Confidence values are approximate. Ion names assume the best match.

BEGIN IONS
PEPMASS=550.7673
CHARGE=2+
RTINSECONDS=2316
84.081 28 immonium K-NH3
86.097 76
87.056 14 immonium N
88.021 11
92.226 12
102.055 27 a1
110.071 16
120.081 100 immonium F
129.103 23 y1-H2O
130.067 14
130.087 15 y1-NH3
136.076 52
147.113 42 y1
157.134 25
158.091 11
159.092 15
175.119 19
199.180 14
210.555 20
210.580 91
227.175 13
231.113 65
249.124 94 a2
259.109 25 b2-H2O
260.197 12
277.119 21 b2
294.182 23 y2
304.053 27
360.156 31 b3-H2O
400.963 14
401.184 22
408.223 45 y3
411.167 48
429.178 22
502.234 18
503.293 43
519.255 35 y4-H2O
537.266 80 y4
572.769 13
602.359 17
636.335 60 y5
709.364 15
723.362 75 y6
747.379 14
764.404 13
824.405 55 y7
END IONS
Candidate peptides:
  EFTSVENFK [99%]
Mods: none
Calculated monoisotopic mass: 1099.5186 Da
Share of listed intensity explained: 52%
Backbone bonds with an ion: 7 of 8
Protein: Superoxide dismutase (SOD, A0A125YQP0)
Observed mass: 1099.520 Da
Order not fixed by the main ion series: E1-F2

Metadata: The sample under study is from Toxoplasma gondii. Digestion enzyme: trypsin. Spectra from Q Exactive HF.